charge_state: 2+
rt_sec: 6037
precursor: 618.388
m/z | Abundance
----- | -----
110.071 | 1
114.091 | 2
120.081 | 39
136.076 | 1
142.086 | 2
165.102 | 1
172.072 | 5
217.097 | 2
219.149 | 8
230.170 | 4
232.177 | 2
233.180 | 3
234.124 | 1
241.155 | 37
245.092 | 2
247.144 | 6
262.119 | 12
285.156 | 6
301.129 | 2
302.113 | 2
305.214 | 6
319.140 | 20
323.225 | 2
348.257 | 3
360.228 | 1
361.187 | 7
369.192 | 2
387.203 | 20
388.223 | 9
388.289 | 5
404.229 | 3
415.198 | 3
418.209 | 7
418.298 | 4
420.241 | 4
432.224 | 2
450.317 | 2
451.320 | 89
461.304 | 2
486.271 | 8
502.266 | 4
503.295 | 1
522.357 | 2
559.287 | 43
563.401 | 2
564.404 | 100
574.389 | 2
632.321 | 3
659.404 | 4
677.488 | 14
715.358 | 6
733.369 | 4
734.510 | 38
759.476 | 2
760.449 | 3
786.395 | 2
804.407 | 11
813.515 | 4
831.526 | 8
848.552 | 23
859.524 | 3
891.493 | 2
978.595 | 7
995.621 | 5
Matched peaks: 451.320 = y1; 564.404 = y2; 677.488 = y3; 734.510 = y4; 848.552 = y5; 995.621 = y6; 142.086 = b1; 241.155 = b2; 388.223 = b3; 502.266 = b4; 559.287 = b5; 831.526 = y5-NH3; 978.595 = y6-NH3; 114.091 = a1; 360.228 = a3; 172.072 = int(NG); 219.149 = int(VF-CO); 234.124 = int(FN-CO); 247.144 = int(VF); 262.119 = int(FN); 285.156 = int(NGL); 319.140 = int(FNG); 361.187 = int(VFN); 418.209 = int(VFNG); 432.224 = int(FNGL); 120.081 = Imm-F; 305.214 = tag ion
What it could be:
#1 (ac)-VVFNGLLK(tmtpro): 99%
PTMs: acetylation on the N-terminus and a TMTpro tag on K8
Share of listed intensity explained: 80%
Precursor neutral mass: 1234.761 Da

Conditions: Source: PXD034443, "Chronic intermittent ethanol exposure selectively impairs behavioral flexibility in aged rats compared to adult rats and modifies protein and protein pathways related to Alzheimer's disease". The analysed material came from Rattus norvegicus. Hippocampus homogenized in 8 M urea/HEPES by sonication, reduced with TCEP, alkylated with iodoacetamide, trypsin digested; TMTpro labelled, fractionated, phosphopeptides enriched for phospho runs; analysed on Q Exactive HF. Conditions of this sample: material: hippocampus; time: aged (70 weeks old at start); tmt mix: ethanol gavage and water gavage rats; fraction: 15. Protein cleavage by trypsin. Spectra were acquired on Q Exactive HF.